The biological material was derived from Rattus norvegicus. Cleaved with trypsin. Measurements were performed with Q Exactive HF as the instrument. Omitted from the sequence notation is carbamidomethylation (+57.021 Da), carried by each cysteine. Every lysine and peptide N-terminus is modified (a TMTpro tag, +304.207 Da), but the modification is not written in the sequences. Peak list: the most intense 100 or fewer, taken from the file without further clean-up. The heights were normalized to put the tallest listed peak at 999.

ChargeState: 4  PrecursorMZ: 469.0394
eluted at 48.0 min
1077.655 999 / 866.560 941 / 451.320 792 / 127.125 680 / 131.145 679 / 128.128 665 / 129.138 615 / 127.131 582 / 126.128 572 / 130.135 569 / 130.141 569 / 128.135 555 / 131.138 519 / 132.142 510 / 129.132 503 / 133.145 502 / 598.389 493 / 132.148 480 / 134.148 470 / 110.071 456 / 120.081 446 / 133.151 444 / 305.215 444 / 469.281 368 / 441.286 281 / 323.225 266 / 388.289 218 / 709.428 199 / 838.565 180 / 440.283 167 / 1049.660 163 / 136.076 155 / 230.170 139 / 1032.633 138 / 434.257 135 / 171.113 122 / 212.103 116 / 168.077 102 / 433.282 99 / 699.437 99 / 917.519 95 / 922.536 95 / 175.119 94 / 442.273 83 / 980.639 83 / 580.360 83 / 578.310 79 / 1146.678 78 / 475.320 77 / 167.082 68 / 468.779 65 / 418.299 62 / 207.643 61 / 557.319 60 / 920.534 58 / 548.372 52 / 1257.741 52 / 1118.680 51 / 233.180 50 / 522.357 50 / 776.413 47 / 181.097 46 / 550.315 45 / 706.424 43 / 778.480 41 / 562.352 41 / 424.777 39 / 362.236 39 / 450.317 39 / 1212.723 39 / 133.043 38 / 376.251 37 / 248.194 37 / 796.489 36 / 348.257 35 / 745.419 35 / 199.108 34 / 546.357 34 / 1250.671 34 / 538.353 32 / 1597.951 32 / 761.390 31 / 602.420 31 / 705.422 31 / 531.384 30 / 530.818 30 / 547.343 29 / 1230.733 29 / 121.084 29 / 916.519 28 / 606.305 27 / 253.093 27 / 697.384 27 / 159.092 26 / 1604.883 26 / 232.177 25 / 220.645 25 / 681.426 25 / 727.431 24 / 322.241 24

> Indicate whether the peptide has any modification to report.
No modification to report.

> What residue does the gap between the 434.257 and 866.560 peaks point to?
Gap 432.303: lysine (K) with a TMTpro tag, residue mass 432.302.

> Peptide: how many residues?
It contains 8 residues.

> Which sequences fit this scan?
EKPNPTFK
Probability correct: 0.99
Also possible: none in contention

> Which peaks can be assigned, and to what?
imm(F) = 120.081, imm(F) 13C = 121.084, reporter ion = 126.128, reporter ion = 127.125, reporter ion = 127.131, reporter ion = 128.128, reporter ion = 128.135, reporter ion = 129.132, reporter ion = 129.138, reporter ion = 130.135, reporter ion = 130.141, reporter ion = 131.138, reporter ion = 131.145, reporter ion = 132.142, reporter ion = 132.148, reporter ion = 133.145, reporter ion = 133.151, reporter ion = 134.148, internal PT-28 = 171.113, internal PT-18 = 181.097, internal PT = 199.108, internal PN = 212.103, cleaved tag = 305.215, b2-18(2+) = 424.777, b1 = 434.257, y1 = 451.320, b4-17(2+) = 530.818, y2 = 598.389, y3-18 = 681.426, y3 = 699.437, y4-18 = 778.480, y4 = 796.489, a2 = 838.565, b2 = 866.560, a4 = 1049.660, b4 = 1077.655, b6-18 = 1257.741